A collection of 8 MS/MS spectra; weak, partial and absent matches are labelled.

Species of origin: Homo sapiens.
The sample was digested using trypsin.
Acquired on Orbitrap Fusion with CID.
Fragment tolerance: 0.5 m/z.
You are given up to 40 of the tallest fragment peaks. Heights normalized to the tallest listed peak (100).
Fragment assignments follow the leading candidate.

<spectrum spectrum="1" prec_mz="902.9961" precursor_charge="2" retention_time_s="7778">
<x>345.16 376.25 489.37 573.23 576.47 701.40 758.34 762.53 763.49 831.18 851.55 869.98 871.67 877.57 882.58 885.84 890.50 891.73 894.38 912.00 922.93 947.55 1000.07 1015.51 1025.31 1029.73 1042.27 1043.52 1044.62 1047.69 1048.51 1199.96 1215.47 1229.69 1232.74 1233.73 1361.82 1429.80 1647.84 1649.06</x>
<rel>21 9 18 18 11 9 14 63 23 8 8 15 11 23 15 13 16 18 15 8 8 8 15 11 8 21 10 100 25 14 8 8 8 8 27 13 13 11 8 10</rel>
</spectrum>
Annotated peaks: 376.25 (y1), 489.37 (y2), 576.47 (y3), 762.53 (y4), 877.57 (y5), 1047.69 (y7), 1232.74 (y9), 1361.82 (y10), 345.16 (b1), 573.23 (b3), 758.34 (b5), 1043.52 (b8), 1229.69 (b9), 1429.80 (b11), 1029.73 (y7-H2O), 894.38 (precursor-H2O++), 763.49 (y4 isotope), 1044.62 (b8 isotope), 1048.51 (y7 isotope), 1233.73 (y9 isotope)
Hits:
#1 [+229.1629]-DVEGQGLDWSLK[+229.1629]: 99%
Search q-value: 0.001

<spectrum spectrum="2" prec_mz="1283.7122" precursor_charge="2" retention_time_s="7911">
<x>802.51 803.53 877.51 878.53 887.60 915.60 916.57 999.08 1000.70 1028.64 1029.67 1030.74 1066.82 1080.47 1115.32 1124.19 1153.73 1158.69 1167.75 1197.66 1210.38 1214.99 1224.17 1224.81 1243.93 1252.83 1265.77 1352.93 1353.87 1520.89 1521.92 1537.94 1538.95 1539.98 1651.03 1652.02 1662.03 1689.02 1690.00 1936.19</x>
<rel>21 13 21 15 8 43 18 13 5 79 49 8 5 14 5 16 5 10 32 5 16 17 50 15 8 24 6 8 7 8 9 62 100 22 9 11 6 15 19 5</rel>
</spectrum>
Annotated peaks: 877.51 (y8), 1537.94 (y15), 1651.03 (y16), 1936.19 (y19), 803.53 (b6), 916.57 (b7), 1197.66 (b10), 1353.87 (b11), 1521.92 (b13), 1690.00 (b15), 999.08 (b18++), 1124.19 (b20++), 1167.75 (b21++), 1224.17 (b22++), 1028.64 (y10-NH3), 1520.89 (y15-NH3), 1115.32 (b20-H2O++), 1662.03 (a15), 878.53 (y8 isotope), 1652.02 (y16 isotope)
Hits:
#1 [+229.1629]-VSSQGN[+0.9840]LIPARPAPAPPLYSSLT: 70%
#2 [+229.1629]-VSSQ[+0.9840]GNLIPARPAPAPPLYSSLT: 20%

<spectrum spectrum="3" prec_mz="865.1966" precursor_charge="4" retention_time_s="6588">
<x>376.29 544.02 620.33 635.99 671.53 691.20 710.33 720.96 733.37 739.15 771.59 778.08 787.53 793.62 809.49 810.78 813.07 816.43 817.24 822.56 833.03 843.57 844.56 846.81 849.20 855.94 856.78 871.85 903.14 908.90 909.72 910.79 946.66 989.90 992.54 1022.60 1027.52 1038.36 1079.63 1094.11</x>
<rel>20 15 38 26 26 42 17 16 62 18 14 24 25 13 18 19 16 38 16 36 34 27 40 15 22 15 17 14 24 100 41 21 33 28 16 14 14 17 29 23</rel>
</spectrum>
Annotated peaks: 376.29 (y1), 620.33 (y3), 733.37 (y4), 992.54 (y6), 1079.63 (y7), 1094.11 (y17++), 1038.36 (y24+++), 544.02 (b6++), 635.99 (b8++), 671.53 (b9++), 720.96 (b10++), 771.59 (b11++), 691.20 (b15+++), 710.33 (b16+++), 793.62 (b18+++), 822.56 (b19+++), 908.90 (b21+++), 946.66 (b22+++), 843.57 (y5-H2O)
Hits:
#1 [+229.1629]-DGK[+229.1629]NNVAIAVTYNHDGSYSMQIEDK[+229.1629] with an M+1 precursor: 85%

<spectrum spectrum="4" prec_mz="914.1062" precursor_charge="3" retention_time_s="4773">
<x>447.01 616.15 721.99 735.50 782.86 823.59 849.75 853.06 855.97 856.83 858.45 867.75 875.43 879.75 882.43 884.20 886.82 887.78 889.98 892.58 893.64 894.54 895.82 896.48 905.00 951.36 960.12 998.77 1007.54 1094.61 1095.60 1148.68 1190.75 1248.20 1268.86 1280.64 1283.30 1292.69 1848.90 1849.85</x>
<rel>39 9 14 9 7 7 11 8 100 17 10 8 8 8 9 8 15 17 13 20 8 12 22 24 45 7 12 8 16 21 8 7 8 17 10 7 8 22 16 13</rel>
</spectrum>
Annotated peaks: 1007.54 (y10), 1094.61 (y11), 1280.64 (y12), 1848.90 (y18), 892.58 (b5), 447.01 (b5++), 867.75 (b13++), 895.82 (b14++), 960.12 (b15++), 1248.20 (b21++), 855.97 (b22+++), 875.43 (b5-NH3), 858.45 (b13-H2O++), 721.99 (b11-H2O++ or b17-H2O+++), 893.64 (b5 isotope), 1095.60 (y11 isotope), 1849.85 (y18 isotope)
Hits:
#1 [+229.1629]-NNYRN[+0.9840]AHSATTWSGQYVGGAEAR: 60%
#2 [+229.1629]-NN[+0.9840]YRNAHSATTWSGQYVGGAEAR: 10%
#3 [+229.1629]-N[+0.9840]NYRNAHSATTWSGQYVGGAEAR: 10%

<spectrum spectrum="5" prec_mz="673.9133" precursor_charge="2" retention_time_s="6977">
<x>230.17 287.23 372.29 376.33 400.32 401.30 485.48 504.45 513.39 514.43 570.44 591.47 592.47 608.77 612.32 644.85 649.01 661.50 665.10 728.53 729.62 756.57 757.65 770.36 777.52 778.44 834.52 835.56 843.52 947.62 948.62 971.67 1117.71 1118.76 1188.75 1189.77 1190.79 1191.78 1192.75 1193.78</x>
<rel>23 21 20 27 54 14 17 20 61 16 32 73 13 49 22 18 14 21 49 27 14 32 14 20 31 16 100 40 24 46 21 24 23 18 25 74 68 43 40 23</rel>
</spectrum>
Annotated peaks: 376.33 (y1), 504.45 (y2), 591.47 (y3), 777.52 (y4), 834.52 (y5), 947.62 (y6), 287.23 (b1), 400.32 (b2), 513.39 (b3), 570.44 (b4), 756.57 (b5), 843.52 (b6), 971.67 (b7), 372.29 (a2), 485.48 (a3), 728.53 (a5), 665.10 (precursor-H2O++), 401.30 (b2 isotope), 514.43 (b3 isotope), 592.47 (y3 isotope), 757.65 (b5 isotope), 778.44 (y4 isotope), 835.56 (y5 isotope), 948.62 (y6 isotope)
Hits:
#1 [+229.1629]-GLLGWSQK[+229.1629]: 99%
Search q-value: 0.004

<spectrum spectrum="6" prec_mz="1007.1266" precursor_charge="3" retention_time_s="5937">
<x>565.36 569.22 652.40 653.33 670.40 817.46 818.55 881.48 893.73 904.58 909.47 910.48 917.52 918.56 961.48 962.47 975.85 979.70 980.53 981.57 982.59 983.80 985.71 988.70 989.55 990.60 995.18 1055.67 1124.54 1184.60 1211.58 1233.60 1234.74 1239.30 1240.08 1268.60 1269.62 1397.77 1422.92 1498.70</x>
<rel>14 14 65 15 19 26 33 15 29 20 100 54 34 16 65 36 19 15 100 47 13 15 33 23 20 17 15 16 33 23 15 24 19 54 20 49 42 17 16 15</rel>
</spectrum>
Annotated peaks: 569.22 (y4), 670.40 (y5), 817.46 (y6), 961.48 (y8), 1124.54 (y9), 1211.58 (y10), 1268.60 (y11), 893.73 (y15++), 1055.67 (y18++), 565.36 (b3), 652.40 (b4), 909.47 (b6), 1233.60 (b9), 1422.92 (b23++), 881.48 (a6), 980.53 (a7), 904.58 (b14++ or y7), 910.48 (b6 isotope), 962.47 (y8 isotope), 1234.74 (b9 isotope), 1269.62 (y11 isotope)
Hits:
#1 [+229.1629]-TSFSPC[+57.0215]VPQC[+57.0215]QTQGSYGSFTEQHR with an M+1 precursor: 70%
#2 [+229.1629]-TSFSPC[+57.0215]VPQC[+57.0215]QTQ[+0.9840]GSYGSFTEQHR: 15%

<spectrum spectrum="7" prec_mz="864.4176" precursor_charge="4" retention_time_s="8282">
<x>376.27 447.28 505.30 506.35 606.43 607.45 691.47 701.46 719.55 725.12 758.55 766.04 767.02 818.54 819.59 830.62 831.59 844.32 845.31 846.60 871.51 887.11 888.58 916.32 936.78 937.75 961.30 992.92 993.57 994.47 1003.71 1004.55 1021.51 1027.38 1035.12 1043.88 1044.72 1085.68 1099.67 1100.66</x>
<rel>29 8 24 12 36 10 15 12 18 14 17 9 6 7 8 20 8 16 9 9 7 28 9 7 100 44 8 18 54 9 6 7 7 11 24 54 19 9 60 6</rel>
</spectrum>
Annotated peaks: 376.27 (y1), 447.28 (y2), 691.47 (y4), 1085.68 (y16++), 758.55 (b5), 871.51 (b6), 725.12 (b11++), 961.30 (b15++)
Hits:
#1 [+229.1629]-TAAWVLNN[+0.9840]GQYEEDVEETEQNLDEAK[+229.1629]: 70%
#2 [+229.1629]-TAAWVLN[+0.9840]NGQYEEDVEETEQNLDEAK[+229.1629]: 10%

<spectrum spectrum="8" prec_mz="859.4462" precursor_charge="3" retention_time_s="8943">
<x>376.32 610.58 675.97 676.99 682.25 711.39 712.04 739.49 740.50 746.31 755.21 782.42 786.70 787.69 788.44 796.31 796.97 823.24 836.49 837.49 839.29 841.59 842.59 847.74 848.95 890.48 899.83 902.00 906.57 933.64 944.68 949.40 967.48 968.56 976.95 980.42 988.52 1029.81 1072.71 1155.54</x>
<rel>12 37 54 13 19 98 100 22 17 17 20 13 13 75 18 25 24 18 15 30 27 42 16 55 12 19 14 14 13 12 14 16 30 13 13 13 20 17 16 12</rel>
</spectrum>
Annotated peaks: 682.25 (y6), 739.49 (y7), 967.48 (y9), 1155.54 (y11), 1072.71 (b8), 610.58 (b9++), 675.97 (b10++), 711.39 (b11++), 755.21 (b12++), 1029.81 (b17++), 836.49 (y8-H2O), 949.40 (y9-H2O), 968.56 (y9 isotope)
Hits:
#1 [+229.1629]-SLLGPYLVFMASTIN[+0.9840]GYEGTGR: 85%
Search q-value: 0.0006